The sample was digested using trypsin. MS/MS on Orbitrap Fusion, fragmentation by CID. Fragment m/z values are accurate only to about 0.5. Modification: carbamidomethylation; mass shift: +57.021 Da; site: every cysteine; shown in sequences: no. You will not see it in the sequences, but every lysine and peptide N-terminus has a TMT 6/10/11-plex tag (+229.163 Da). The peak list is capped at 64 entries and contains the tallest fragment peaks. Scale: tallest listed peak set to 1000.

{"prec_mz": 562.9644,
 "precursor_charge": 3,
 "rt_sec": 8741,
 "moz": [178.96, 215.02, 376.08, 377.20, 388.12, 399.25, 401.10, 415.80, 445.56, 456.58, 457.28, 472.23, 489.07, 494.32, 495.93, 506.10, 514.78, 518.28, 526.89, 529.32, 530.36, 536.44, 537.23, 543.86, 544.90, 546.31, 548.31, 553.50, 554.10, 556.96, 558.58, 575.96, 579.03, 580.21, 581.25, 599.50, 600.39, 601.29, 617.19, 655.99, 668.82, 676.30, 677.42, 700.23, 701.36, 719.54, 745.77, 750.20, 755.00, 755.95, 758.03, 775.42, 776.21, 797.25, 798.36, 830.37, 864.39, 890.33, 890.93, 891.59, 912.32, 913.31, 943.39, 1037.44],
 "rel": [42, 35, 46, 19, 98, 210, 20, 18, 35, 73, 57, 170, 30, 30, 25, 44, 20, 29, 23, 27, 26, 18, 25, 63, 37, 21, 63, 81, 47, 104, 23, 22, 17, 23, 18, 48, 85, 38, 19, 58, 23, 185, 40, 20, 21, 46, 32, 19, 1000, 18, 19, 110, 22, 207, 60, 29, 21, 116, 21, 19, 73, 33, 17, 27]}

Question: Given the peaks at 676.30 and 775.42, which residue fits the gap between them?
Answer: The separation is 99.12, consistent with valine (V) at residue mass 99.07.

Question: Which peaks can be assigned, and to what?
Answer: y1+ +C at 178.96, y6+ at 700.23, y7+ +P at 797.25, y7++ at 399.25, y8+ +D at 912.32, y8++ at 456.58, y9++ +V at 506.10, b3+ +ADI at 529.32, b4+ +F at 676.30, b5+ +V at 775.42, b6+ +D at 890.33, b7++ +P at 494.32, b8++ +V at 543.86, b9++ +L at 600.39, b10++ +H at 668.82, b11++ +T at 719.54, b12++ +A at 755.00, a2+ at 388.12, precursor-H2O+++ at 556.96, b4+ isotope at 677.42, y7+ isotope at 798.36, y8+ isotope at 913.31

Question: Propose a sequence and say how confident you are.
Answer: ADIFVDPVLHTAC
P(correct): 0.99

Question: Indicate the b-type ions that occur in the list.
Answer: b3, b4, b5, b6, b7, b8, b9, b10, b11 and b12.